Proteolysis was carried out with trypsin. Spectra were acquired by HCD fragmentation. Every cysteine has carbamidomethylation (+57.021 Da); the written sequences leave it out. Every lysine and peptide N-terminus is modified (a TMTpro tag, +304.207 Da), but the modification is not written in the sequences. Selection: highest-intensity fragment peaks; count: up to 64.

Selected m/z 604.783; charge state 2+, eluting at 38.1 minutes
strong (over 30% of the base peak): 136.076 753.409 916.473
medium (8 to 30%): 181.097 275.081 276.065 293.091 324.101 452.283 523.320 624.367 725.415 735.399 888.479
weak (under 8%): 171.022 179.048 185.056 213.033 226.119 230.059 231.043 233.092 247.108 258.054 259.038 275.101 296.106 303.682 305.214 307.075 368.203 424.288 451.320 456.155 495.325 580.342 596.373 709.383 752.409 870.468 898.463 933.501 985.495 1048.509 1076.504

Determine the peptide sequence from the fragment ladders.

Precursor (2+) at m/z 604.783: neutral mass 1207.551 Da.

b series from the N-terminal end, starting value H+ (1.007):
b1 452.283: +451.276 = F with the terminal +304.21
b2 523.320: +71.037 = A
b3 624.367: +101.047 = T
b4 753.409: +129.042 = E
b5 916.473: +163.064 = Y
b6 1076.504: +160.031 = C(+57.02)
From the last b ion to the whole peptide (MH+ - H2O): 114.04 = N

Matched peptide: FATEYCN. Calculated mass: 1207.550 Da.

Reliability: confident, 99%
Ions assigned: imm(Y) = 136.076; y2-H2O = 275.081; y2-NH3 = 276.065; y2 = 293.091; internal YC-CO = 296.106; tag ion = 305.214; internal YC = 324.101; a1 = 424.288; b1 = 452.283; y3 = 456.155; a2 = 495.325; b2 = 523.320; a3 = 596.373; b3 = 624.367; a4 = 725.415; b4-H2O = 735.399; b4 = 753.409; a5 = 888.479; b5-H2O = 898.463; b5 = 916.473; a6 = 1048.509; b6 = 1076.504